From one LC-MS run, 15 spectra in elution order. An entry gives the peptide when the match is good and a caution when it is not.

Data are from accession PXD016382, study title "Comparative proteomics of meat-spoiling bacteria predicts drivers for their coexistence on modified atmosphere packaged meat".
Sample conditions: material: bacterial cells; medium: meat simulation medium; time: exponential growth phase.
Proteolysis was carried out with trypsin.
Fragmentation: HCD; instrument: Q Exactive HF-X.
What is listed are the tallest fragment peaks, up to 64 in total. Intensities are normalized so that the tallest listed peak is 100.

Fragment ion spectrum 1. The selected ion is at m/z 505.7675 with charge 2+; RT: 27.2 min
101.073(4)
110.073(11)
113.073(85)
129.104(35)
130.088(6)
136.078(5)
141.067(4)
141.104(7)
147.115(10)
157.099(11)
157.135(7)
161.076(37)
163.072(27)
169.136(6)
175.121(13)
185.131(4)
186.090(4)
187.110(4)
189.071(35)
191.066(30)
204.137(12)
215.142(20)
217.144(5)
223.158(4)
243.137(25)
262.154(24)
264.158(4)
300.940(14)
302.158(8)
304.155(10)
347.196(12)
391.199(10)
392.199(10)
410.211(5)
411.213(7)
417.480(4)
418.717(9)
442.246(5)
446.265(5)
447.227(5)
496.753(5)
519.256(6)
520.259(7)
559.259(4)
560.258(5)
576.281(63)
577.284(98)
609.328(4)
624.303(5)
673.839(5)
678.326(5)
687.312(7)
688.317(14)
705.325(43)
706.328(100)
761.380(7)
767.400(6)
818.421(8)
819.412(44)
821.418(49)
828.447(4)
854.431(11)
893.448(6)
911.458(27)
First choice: VGSGTYVAEK
Reliability: very likely, 90%
Modifications: none; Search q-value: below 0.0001
Ion assignments:
y1 147.115
y3 347.196
y4 446.265
y5 609.328
y7 767.400
y8 854.431
y9 911.458
b2 157.099
y1-17 130.088
y8-18^2 418.717
y9-18 893.448
y9-18^2 447.227
a2 129.104
precursor-18^2 496.753
immonium Y 136.078

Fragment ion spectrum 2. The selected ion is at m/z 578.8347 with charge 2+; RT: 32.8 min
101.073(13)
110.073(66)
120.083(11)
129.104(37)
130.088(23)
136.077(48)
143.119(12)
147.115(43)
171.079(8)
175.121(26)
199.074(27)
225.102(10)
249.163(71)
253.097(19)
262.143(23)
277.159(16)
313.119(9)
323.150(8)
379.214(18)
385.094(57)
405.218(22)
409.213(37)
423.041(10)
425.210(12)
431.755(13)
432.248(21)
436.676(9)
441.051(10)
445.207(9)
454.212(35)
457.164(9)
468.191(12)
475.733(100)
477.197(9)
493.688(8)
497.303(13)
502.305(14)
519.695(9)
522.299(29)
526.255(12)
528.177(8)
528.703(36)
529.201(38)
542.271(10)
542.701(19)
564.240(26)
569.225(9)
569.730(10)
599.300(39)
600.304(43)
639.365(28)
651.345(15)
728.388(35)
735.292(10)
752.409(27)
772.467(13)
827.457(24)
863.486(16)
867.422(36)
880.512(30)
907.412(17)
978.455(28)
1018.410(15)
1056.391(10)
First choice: YIQIHNQIK
Reliability: near certain, 99%
Modifications: none; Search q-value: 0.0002
Ion assignments:
y1 147.115
y4 502.305
y5 639.365
y7 880.512
y8^2 497.303
b2 277.159
b3 405.218
y1-18 129.104
y1-17 130.088
y7-17 863.486
y7-17^2 432.248
a2 249.163
internal-QIH 379.214
immonium Q 101.073
immonium H 110.073
immonium Y 136.077

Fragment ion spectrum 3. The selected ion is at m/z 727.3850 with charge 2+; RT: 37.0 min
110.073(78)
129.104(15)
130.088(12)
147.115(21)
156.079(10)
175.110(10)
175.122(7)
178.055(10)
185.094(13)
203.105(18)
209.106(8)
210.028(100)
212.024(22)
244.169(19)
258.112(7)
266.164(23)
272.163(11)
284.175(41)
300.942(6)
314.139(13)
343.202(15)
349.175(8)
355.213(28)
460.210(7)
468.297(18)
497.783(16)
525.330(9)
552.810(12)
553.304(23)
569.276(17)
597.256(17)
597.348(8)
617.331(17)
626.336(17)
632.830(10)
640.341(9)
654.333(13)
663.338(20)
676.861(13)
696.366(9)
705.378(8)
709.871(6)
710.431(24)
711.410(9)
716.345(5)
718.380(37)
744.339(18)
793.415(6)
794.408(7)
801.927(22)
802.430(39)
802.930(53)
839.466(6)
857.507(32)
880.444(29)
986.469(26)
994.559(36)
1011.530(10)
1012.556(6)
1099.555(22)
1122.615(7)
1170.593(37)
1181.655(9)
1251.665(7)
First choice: TTEQHFLEIAHK
Reliability: near certain, 99%
Modifications: none; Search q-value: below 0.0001
Ion assignments:
y1 147.115
y2 284.175
y3 355.213
y4 468.297
y5 597.348
y6 710.431
y7 857.507
y8 994.559
y8^2 497.783
y9 1122.615
y10 1251.665
y10^2 626.336
y11^2 676.861
b2 203.105
b4 460.210
b6 744.339
b8 986.469
b9 1099.555
b10 1170.593
b11^2 654.333
y1-18 129.104
y1-17 130.088
y2-18 266.164
y9-18^2 552.810
y9-17^2 553.304
y10-18^2 617.331
b2-18 185.094
b3-18 314.139
a2 175.110
a6 716.345
precursor-18^2 718.380
internal-AH 209.106
internal-EQ 258.112
immonium H 110.073

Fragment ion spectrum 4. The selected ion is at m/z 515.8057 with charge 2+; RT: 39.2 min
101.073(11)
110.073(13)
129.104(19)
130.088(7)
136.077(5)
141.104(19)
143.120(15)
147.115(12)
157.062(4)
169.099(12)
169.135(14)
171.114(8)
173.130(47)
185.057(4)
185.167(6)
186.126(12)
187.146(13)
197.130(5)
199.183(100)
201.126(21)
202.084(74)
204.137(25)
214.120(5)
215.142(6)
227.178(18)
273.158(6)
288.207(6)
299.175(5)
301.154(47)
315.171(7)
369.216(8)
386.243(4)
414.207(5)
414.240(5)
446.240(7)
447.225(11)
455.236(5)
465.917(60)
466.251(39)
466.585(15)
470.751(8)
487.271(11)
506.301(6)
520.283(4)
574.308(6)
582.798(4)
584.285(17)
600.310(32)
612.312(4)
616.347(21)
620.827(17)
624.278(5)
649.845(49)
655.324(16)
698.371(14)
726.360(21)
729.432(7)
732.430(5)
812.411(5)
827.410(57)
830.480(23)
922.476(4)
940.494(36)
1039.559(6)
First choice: TVTLGLNNAK
Reliability: very likely, 90%
Modifications: none; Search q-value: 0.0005
Ion assignments:
y1 147.115
y4 446.240
y6 616.347
y7 729.432
y8 830.480
b2 201.126
y1-18 129.104
y1-17 130.088
y3-17 315.171
a2 173.130

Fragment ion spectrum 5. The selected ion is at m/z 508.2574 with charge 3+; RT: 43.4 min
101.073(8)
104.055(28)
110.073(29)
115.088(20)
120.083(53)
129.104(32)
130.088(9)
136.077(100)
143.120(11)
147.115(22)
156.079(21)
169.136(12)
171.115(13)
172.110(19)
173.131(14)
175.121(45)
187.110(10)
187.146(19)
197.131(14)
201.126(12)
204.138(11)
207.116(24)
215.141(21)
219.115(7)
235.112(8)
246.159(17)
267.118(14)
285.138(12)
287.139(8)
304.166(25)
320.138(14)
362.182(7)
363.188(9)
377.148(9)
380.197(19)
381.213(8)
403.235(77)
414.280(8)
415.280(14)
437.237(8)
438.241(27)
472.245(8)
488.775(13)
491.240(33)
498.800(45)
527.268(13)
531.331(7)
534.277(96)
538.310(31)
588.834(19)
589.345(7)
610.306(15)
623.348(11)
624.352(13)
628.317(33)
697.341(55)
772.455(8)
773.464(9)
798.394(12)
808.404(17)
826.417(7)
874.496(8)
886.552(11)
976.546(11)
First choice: LEHFTPTYMVER
Reliability: near certain, 99%
Modifications: none; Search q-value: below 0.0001
Ion assignments:
y1 175.121
y2 304.166
y3 403.235
y4 534.277
y5 697.341
y6 798.394
b3 380.197
b4 527.268
b5 628.317
b6^2 363.188
b7 826.417
b10^2 610.306
y2-17 287.139
b7-18 808.404
a2 215.141
internal-HF 285.138
immonium M 104.055
immonium H 110.073
immonium F 120.083
immonium Y 136.077

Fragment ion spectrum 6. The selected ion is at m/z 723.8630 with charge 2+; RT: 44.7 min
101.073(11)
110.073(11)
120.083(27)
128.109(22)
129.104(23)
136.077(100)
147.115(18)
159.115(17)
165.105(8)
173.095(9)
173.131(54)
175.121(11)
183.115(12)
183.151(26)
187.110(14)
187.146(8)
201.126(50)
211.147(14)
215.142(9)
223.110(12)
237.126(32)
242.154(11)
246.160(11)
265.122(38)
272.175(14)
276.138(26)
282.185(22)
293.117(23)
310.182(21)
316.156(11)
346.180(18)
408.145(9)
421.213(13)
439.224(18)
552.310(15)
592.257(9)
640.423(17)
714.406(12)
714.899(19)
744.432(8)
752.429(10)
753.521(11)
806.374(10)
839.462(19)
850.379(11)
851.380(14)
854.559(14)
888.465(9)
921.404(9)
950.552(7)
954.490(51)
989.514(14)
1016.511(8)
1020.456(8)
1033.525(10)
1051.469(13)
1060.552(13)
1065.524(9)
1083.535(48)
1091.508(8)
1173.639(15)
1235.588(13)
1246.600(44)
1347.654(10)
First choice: VTYEDSSLIEYK
Reliability: near certain, 99%
Modifications: none; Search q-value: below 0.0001
Ion assignments:
y1 147.115
y2 310.182
y3 439.224
y4 552.310
y6 752.429
y7 839.462
y8 954.490
y9 1083.535
y10 1246.600
y11 1347.654
b2 201.126
y1-18 129.104
y3-18 421.213
y9-18 1065.524
b2-18 183.115
b3-18 346.180
a2 173.131
internal-TY-28 237.126
internal-TY 265.122
internal-YE 293.117
internal-YED 408.145
immonium Y 136.077

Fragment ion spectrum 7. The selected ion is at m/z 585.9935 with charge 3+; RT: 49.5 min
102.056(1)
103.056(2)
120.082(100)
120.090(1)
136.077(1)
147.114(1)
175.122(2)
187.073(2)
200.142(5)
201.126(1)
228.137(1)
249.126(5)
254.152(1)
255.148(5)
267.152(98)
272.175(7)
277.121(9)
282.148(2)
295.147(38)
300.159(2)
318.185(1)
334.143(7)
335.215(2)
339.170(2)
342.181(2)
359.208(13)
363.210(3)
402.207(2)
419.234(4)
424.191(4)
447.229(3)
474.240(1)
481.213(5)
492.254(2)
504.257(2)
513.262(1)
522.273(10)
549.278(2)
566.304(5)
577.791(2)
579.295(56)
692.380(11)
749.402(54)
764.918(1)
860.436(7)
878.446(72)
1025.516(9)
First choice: NIADYHNLSVGQAILK
Reliability: toss-up, 60%
Ion assignments:
y1 147.114
y14^2 764.918
b2 228.137
b3-17 282.148
a2 200.142
immonium Y 136.077

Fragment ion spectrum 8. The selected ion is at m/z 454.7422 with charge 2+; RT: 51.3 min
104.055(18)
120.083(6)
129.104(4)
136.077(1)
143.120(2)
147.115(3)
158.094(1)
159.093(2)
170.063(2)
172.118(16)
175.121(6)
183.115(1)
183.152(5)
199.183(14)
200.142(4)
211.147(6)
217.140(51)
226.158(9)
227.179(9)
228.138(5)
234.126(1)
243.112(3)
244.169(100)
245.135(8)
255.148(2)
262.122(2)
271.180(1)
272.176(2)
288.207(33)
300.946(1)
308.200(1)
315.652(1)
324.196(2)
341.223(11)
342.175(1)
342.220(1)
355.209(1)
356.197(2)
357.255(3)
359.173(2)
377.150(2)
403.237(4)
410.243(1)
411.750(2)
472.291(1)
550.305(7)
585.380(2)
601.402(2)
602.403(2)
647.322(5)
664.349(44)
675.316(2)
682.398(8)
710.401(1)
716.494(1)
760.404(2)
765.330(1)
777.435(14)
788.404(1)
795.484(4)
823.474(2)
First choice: MLNFDLR
Reliability: near certain, 99%
Modifications: none; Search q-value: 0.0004
Ion assignments:
y1 175.121
y2 288.207
y3 403.237
y4 550.305
y5 664.349
y6 777.435
b2 245.135
y1-17 158.094
y2-17 271.180
y5-17 647.322
y6-17 760.404
a2 217.140
internal-LN-28 200.142
internal-LN 228.138
internal-NF-28 234.126
internal-NF 262.122
internal-NFD 377.150
immonium M 104.055
immonium F 120.083

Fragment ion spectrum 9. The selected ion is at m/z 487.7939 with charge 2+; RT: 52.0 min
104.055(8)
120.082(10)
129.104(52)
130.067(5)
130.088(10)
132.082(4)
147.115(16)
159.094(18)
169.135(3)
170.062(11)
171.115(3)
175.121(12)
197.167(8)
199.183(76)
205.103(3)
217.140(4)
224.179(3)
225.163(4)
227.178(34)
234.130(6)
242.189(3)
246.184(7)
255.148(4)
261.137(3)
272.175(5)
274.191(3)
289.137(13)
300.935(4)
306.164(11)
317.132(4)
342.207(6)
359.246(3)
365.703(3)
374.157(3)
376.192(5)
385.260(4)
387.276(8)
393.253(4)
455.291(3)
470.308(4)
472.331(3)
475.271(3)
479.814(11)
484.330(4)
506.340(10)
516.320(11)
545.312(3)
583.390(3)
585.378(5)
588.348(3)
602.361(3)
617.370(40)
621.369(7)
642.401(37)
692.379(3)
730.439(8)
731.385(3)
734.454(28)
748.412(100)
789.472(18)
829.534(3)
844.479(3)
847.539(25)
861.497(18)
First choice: LLMTELVR
Reliability: near certain, 99%
Modifications: none; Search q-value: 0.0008
Ion assignments:
y1 175.121
y2 274.191
y3 387.276
y4 516.320
y5 617.370
y6 748.412
y7 861.497
b2 227.178
y6-17 731.385
y6-18^2 365.703
y7-17 844.479
a2 199.183
internal-ELV 342.207
immonium M 104.055
Likely interfering peptide: KLIDLFVK/2 at m/z 488.32, with y1 147.115, b2 242.189, y2 246.184, y3 393.253, y4 506.340, b5 583.390, y5 621.369, y6 734.454, b7 829.534, y7 847.539

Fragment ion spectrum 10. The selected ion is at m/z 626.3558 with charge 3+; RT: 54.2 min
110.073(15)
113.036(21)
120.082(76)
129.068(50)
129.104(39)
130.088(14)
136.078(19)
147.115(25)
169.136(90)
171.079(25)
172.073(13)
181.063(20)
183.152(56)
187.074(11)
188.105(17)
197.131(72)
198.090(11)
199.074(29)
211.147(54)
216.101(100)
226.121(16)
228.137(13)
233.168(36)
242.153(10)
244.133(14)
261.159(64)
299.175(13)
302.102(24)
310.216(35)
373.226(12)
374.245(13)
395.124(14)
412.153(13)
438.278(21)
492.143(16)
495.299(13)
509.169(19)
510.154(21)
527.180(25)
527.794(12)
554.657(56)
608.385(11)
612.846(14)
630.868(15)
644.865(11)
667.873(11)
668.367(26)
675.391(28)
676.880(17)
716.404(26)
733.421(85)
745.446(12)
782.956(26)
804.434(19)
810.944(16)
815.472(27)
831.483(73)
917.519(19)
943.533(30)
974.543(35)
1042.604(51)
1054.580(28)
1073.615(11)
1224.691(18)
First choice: TNPVIQGIHLEGPFINK
Reliability: near certain, 99%
Modifications: none; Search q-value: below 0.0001
Ion assignments:
y1 147.115
y2 261.159
y3 374.245
y6 675.391
y7 804.434
y8 917.519
y9 1054.580
y9^2 527.794
y11 1224.691
y11^2 612.846
y12^2 676.880
y13^2 733.421
y14^2 782.956
y15^2 831.483
y15^3 554.657
b2 216.101
b10 1073.615
y1-18 129.104
y1-17 130.088
y2-17 244.133
y12-18^2 667.873
y12-17^2 668.367
b2-18 198.090
b2-17 199.074
a2 188.105
internal-PV-28 169.136
internal-EG 187.074
internal-PV 197.131
internal-IN 228.137
internal-IQ 242.153
internal-IQG 299.175
internal-PVIQG 495.299
internal-PVIQGI 608.385
immonium H 110.073
immonium F 120.082
Likely interfering peptide: PIVQVELLEGR/2 at m/z 626.87, with b2 211.147, b3 310.216, b4 438.278, y6 716.404, y7 815.472, y8 943.533, y9 1042.604

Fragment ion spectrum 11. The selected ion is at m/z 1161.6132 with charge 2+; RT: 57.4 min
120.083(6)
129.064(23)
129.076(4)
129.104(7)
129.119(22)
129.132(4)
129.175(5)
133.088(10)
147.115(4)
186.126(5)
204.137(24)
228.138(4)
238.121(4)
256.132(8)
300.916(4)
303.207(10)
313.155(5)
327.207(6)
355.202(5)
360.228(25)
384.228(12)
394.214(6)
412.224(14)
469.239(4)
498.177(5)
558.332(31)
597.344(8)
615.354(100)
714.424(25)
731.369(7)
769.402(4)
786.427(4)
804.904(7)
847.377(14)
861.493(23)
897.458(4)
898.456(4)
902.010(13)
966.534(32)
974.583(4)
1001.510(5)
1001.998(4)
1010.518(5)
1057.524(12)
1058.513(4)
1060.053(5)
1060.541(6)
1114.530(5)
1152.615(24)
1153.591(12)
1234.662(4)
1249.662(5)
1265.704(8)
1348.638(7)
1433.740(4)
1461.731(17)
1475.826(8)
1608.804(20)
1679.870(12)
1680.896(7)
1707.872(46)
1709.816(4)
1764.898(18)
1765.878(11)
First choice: AGFDEGNRPIGSFLFVGPTGVGK
Reliability: near certain, 99%
Modifications: none; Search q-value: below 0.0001
Ion assignments:
y1 147.115
y2 204.137
y3 303.207
y4 360.228
y6 558.332
y7 615.354
y8 714.424
y9 861.493
y10 974.583
y13 1265.704
y18^2 902.010
y19^2 966.534
b8 847.377
b10 1057.524
b13 1348.638
b14 1461.731
b14^2 731.369
b15 1608.804
b15^2 804.904
b16 1707.872
b17 1764.898
b20^2 1010.518
b21^2 1060.053
y1-18 129.104
y2-18 186.126
y7-18 597.344
b20-18^2 1001.510
b20-17^2 1001.998
a14 1433.740
a16 1679.870
precursor-18^2 1152.615
internal-GPT-18 238.121
internal-GPT 256.132
internal-GPTG 313.155
internal-PIGS 355.202
internal-PTGVG 412.224
immonium F 120.083

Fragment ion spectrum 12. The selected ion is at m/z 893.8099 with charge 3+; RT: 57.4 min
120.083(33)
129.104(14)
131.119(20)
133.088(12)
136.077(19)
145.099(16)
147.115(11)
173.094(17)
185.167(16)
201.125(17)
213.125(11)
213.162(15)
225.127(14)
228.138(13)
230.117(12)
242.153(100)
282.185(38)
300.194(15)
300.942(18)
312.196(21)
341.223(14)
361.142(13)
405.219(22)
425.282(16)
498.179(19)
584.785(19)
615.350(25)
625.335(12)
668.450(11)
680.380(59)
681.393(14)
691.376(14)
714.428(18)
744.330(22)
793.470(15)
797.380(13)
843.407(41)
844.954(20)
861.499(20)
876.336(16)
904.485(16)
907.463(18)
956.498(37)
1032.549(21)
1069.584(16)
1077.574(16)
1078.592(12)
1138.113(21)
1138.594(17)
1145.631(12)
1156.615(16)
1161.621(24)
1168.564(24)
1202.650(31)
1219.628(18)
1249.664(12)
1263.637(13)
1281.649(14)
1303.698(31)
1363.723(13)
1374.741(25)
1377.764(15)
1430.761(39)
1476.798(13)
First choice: LQYPTIIMNNNPSDATLLPHLADK
Reliability: very likely, 90%
Modifications: none; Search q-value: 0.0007
Ion assignments:
y1 147.115
y6 680.380
y7 793.470
y13 1377.764
y21^2 1138.113
y22^2 1219.628
b2 242.153
b3 405.219
y1-18 129.104
b2-17 225.127
internal-PTI 312.196
internal-PTII 425.282
immonium Y 136.077

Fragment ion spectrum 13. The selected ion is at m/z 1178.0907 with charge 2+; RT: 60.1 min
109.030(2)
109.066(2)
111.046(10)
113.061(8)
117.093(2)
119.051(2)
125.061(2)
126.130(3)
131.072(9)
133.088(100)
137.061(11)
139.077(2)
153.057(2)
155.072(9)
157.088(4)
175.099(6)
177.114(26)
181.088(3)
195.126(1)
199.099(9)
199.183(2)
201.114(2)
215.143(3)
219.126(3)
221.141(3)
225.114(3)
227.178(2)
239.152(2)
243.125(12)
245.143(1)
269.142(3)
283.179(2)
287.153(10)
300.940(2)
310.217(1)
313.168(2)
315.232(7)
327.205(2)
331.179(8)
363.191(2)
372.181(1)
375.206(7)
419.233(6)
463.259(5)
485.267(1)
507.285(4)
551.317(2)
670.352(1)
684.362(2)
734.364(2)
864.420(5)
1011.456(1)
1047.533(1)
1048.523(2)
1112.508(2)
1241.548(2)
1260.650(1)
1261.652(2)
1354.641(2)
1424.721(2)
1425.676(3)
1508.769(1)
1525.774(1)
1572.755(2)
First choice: LIADGVDVFALETM(ox)PNFEETK
Reliability: very likely, 90%
Modifications: oxidation on M14; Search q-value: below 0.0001
Ion assignments:
y7 864.420
y8 1011.456
y9 1112.508
y10 1241.548
y11 1354.641
y12 1425.676
y13 1572.755
b2 227.178
b7 684.362
a2 199.183

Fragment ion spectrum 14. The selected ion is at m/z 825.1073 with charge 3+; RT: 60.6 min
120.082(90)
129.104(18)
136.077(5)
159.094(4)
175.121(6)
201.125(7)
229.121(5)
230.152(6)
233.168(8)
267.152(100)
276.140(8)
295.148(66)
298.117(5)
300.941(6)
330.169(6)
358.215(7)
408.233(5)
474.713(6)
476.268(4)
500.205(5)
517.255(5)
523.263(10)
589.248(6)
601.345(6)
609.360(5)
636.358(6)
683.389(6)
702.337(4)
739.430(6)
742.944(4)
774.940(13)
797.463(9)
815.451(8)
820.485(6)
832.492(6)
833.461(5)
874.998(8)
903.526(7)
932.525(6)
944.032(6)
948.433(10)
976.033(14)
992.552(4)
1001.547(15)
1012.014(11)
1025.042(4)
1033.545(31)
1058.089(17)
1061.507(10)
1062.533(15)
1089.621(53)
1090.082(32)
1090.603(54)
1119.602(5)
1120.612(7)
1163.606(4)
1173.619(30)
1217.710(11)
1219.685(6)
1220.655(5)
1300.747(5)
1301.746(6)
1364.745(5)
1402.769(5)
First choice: FFIDSDSIALM(ox)KPTAALLNFSR
Reliability: near certain, 99%
Modifications: oxidation on M11; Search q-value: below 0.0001
Ion assignments:
y1 175.121
y5 636.358
y7 820.485
y9 992.552
y10 1089.621
y11 1217.710
y11^2 609.360
y12 1364.745
y13^2 739.430
y14^2 774.940
y16^2 874.998
y17^2 932.525
y19^2 1033.545
y20^2 1090.082
y21^2 1163.606
b2 295.148
b3 408.233
b4 523.263
b18^2 976.033
y12-64 1300.747
y14-64^2 742.944
y19-64^2 1001.547
y19-17^2 1025.042
y20-64^2 1058.089
a2 267.152
internal-SI 201.125
internal-ID 229.121
internal-M(ox)K 276.140
immonium F 120.082
y12-64 isotope 1301.746

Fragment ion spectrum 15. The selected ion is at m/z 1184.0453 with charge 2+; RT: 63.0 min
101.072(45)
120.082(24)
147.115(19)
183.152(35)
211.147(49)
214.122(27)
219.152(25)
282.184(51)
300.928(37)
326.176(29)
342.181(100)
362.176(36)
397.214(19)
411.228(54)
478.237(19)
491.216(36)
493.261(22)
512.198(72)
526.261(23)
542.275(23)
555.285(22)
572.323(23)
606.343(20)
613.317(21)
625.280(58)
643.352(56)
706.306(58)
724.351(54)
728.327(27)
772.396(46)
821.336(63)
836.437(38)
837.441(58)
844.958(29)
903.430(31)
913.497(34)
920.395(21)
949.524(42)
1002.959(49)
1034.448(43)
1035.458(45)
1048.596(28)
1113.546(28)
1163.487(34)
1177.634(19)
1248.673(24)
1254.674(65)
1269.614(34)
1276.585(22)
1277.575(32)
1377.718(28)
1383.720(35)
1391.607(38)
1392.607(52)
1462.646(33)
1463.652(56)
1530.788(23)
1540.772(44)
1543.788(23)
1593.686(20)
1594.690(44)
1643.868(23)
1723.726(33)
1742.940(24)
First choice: VFDPLAEMADLENTDSQNDDK
Reliability: very likely, 90%
Modifications: none; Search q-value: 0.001
Ion assignments:
y1 147.115
y4 491.216
y6 706.306
y7 821.336
b3 362.176
b6 643.352
b7 772.396
b8 903.430
a2 219.152
immonium Q 101.072
immonium F 120.082